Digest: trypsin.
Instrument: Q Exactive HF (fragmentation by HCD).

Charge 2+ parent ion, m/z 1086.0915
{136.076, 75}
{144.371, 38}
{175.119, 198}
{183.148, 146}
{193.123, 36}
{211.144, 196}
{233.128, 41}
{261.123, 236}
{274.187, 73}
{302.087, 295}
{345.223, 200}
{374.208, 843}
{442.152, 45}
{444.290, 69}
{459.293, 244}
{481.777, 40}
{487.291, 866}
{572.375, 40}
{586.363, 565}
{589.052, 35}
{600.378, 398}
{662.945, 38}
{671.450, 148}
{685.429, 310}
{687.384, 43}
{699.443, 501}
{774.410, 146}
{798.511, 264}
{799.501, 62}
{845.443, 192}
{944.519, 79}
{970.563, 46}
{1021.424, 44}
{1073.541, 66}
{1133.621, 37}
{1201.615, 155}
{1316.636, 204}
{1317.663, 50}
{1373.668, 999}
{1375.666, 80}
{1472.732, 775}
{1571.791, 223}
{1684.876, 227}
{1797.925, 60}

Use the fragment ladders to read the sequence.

Precursor record: m/z 1086.0915 | charge 2+ | neutral mass 2170.168 Da.

Take water plus a proton (19.018) as the start and read the y series from the C-terminus:
y1 175.119: +156.101 = R
y2 274.187: +99.068 = V
y3 345.223: +71.036 = A
y4 444.290: +99.067 = V
y6 687.384: +243.094 = tentatively D + Q, or E + N, or G + W, order unknown
y7 774.410: +87.026 = S
y8 845.443: +71.033 = A
y9 944.519: +99.076 = V
y11 1201.615: +257.096 = tentatively C(+57.02) + P, or E + Q, order unknown
y12 1316.636: +115.021 = D
y13 1373.668: +57.032 = G
y14 1472.732: +99.064 = V
y15 1571.791: +99.059 = V
y16 1684.876: +113.085 = L/I
What remains between the final y ion and the whole peptide (MH+)? 486.30 = a gap, left open

b series read N-terminus first; origin at a proton (1.007):
b2 211.144: +210.137 = tentatively L/I + P, order unknown
b3 374.208: +163.064 = Y
b4 487.291: +113.083 = L/I
b5 600.378: +113.087 = L/I
b6 699.443: +99.065 = V
b7 798.511: +99.068 = V
b9 970.563: +172.052 = tentatively D + G, order unknown

The steps fix <gap 210.137>YLLVVGD<gap 257.096>VAS<gap 243.094>VAVR, where a mass stands for residues that they leave open. Leu and Ile weigh the same, so both are written L.

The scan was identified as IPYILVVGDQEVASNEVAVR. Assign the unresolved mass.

210.137: IP, 210.137 by calculation
257.096: QE, 257.101 by calculation
243.094: NE, 243.086 by calculation
Peptide mass: 2170.163 Da (calculated).

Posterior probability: 99%
Fragment assignments:
- 136.076: immonium Y
- 175.119: y_1
- 183.148: a_2
- 211.144: b_2
- 233.128: internal PY-CO
- 261.123: internal PY
- 274.187: y_2
- 345.223: y_3
- 374.208: b_3
- 444.290: y_4
- 459.293: a_4
- 487.291: b_4
- 586.363: internal PYILV
- 600.378: b_5
- 671.450: a_6
- 685.429: internal PYILVV
- 687.384: y_6
- 699.443: b_6
- 774.410: y_7
- 798.511: b_7
- 845.443: y_8
- 944.519: y_9
- 970.563: b_9
- 1073.541: y_10
- 1201.615: y_11
- 1316.636: y_12
- 1373.668: y_13
- 1472.732: y_14
- 1571.791: y_15
- 1684.876: y_16